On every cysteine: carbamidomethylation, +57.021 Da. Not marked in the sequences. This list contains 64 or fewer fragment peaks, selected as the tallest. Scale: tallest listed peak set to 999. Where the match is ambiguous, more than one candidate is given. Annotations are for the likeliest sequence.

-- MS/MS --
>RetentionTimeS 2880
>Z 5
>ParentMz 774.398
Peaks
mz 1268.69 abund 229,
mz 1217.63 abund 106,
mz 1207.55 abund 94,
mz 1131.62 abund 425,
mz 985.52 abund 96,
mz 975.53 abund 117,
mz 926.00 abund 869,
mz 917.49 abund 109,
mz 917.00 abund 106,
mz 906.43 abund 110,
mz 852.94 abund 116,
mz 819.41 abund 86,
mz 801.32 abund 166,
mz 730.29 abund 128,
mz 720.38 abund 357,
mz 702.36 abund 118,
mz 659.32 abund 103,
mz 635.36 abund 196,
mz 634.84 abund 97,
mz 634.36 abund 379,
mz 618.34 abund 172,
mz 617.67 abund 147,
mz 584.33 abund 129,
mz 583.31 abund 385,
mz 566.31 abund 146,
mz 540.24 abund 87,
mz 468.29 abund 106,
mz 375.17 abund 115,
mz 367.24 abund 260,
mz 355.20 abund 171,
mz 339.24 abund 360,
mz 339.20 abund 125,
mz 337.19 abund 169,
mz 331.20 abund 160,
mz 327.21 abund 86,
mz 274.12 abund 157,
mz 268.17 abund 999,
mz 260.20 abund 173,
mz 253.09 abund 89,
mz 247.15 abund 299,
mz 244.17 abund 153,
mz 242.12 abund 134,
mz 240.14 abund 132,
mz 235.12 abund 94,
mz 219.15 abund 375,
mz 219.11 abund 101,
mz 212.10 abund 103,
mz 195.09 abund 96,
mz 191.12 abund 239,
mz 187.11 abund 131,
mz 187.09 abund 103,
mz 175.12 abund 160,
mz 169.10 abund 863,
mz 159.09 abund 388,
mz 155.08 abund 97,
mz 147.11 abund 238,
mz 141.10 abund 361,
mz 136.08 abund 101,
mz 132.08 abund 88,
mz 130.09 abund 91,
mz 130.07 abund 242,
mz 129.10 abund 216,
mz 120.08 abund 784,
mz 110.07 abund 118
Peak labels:
  110.07 immonium H
  129.10 y1-H2O+
  130.09 y1-NH3+
  136.08 immonium Y
  147.11 y1+
  159.09 immonium W
  240.14 int APA
  242.12 int PGS
  260.20 y2+
  268.17 int PAV
  339.20 int APAV
  367.24 int PAVV
  375.17 int PNY
  468.29 int PGSLI
  566.31 y10++
  583.31 int PGSLID
  617.67 y17+++
  634.36 y5+
  634.84 y11++
  917.00 y17-H2O++
  917.49 y17-NH3++
  926.00 y17++
  975.53 y18++
  1131.62 y10+
  1268.69 y11+
Match: [Acetyl]-INNAHTIGCNAVSWAPAVVPGSLIDHPSGQKPNYIK, probability 60%
Precursor neutral mass: 3866.954 Da

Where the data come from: Biological source: Homo sapiens. Proteins were proteolysed with trypsin. The data were collected using HCD fragmentation.